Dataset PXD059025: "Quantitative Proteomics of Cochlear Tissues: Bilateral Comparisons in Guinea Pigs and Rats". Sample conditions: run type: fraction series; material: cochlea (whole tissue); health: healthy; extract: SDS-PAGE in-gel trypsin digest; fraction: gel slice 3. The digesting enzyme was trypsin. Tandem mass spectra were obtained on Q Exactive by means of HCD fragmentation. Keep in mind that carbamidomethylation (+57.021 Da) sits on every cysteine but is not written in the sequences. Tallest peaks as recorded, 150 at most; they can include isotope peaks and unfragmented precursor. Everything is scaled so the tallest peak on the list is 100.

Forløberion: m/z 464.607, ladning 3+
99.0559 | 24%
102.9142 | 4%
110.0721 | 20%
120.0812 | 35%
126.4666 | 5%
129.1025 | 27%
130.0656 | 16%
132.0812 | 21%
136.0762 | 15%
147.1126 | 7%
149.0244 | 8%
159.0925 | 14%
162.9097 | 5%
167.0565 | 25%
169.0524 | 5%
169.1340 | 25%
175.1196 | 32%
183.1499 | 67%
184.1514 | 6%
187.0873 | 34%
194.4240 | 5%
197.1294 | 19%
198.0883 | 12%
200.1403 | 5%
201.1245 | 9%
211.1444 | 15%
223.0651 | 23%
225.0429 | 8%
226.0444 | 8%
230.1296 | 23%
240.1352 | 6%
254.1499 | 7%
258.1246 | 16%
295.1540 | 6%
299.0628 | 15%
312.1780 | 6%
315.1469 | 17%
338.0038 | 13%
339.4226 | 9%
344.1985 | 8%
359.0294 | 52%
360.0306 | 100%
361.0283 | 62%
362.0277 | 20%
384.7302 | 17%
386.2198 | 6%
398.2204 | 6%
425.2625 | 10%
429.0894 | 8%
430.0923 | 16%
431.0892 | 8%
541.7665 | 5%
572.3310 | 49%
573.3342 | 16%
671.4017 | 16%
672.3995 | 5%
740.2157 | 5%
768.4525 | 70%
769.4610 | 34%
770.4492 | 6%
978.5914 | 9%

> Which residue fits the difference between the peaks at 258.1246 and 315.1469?
Observed 57.0223, residue mass 57.0215, matched to glycine (G).

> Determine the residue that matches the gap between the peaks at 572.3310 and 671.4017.
The gap is 99.0707, which matches valine (V), residue mass 99.0684.

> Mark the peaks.
175.12  y1
312.18  y2
425.26  y3
572.33  y4
671.40  y5
768.45  y6
384.73  y6(2+)
978.59  y8
258.12  b2
315.15  b3
295.15  y2-NH3
230.13  a2
254.15  GVP internal
344.20  PVF internal
398.22  FLH internal
110.07  imm. H
120.08  imm. F
159.09  imm. W
573.33  y4 iso1
672.40  y5 iso1
769.46  y6 iso1

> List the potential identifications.
AWGVPIPVFLHR
Assignment confidence: almost certain, 99%

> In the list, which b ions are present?
b2 and b3.